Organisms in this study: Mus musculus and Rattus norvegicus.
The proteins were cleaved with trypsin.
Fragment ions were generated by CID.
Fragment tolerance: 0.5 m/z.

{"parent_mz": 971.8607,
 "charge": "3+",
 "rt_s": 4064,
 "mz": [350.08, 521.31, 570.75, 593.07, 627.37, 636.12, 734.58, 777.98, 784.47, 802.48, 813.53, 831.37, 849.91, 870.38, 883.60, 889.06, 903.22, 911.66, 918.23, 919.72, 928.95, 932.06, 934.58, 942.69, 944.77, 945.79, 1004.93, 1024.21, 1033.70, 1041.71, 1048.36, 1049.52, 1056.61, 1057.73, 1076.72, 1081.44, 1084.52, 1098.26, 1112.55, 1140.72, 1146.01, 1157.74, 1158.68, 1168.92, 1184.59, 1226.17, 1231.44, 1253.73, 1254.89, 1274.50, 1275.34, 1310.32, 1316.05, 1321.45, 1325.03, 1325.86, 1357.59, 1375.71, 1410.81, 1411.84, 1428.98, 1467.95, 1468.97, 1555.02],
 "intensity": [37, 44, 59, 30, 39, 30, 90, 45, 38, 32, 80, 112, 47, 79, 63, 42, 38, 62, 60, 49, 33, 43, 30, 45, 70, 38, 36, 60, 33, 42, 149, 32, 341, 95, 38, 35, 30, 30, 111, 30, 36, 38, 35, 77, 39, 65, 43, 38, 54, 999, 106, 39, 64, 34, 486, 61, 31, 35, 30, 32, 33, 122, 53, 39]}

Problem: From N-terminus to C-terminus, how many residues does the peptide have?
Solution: Peptide length = 27 residues.

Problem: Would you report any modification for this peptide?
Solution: Negative.

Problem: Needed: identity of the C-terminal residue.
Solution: Lysine (K).

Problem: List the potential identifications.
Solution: QHTPNLQSVAVLASPWKPQPAGAFQLK (99%)

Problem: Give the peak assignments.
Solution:
m/z 831.37: y8
m/z 1056.61: y10
m/z 1184.59: y11
m/z 1467.95: y13
m/z 1555.02: y14
m/z 777.98: y14^2
m/z 919.72: y17^2
m/z 1004.93: y19^2
m/z 1048.36: y20^2
m/z 1112.55: y21^2
m/z 1168.92: y22^2
m/z 1274.50: y24^2
m/z 1325.03: y25^2
m/z 1076.72: b10
m/z 802.48: b7-NH3
m/z 1157.74: b11-H2O
m/z 734.58: y7 or y13^2
m/z 813.53: y15^2 or y8-H2O
m/z 1057.73: y10 iso1
m/z 1468.97: y13 iso1

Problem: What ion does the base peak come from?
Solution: The signal at m/z 1274.50 corresponds to y24^2, namely the last 24 residues (PNLQSVAVLASPWKPQPAGAFQLK), charge 2+.

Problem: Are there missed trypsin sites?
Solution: No, none.

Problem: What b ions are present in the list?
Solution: b10.

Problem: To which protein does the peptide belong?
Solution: RIKEN cDNA D430041D05 gene (D430041D05Rik, A0A2R8VKG2, Mus musculus), residues 1167 to 1193; number of other genes with the same peptide: 1.